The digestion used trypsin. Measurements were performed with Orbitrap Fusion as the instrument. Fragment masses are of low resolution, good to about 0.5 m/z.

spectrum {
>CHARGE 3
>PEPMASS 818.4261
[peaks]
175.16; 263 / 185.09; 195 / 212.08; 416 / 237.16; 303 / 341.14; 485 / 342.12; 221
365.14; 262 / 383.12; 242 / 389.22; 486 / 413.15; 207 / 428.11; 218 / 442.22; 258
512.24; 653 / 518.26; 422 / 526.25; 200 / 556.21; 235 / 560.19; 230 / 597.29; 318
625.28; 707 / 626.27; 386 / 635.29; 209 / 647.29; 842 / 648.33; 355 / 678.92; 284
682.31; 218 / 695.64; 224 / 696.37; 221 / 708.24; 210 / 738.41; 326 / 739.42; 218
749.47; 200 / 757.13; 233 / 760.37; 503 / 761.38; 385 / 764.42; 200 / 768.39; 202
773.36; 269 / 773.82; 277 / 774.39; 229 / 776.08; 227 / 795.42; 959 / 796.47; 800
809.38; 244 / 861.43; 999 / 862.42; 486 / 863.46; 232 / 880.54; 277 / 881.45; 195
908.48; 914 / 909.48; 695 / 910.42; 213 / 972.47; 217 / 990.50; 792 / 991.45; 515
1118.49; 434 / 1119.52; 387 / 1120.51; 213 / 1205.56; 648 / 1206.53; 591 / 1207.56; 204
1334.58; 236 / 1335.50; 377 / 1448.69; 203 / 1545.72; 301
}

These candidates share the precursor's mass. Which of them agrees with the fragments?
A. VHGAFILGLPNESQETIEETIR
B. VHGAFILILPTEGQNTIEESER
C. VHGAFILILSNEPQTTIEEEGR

Chosen: A (VHGAFILGLPNESQETIEETIR).

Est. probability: 99%
Fragment assignments: 861.43 is y7; 795.42 is b8; 908.48 is b9; 647.29 is y5; 990.50 is y8; 625.28 is b6; 512.24 is b5; 1205.56 is y10; 1206.53 is y10 13C; 991.45 is y8 13C; 760.37 is y6; 389.22 is y3; 862.42 is y7 13C; 1118.49 is y9; 518.26 is y4; 1119.52 is y9 13C; 626.27 is b6 13C; 648.33 is y5 13C; 738.41 is b7; 237.16 is b2; 1545.72 is y13; 773.82 is y13 2+; 880.54 is a9; 175.16 is y1; 365.14 is b4; 1334.58 is y11; 560.19 is b11 2+; 972.47 is y8-H2O; 1448.69 is y12; 764.42 is y13-H2O 2+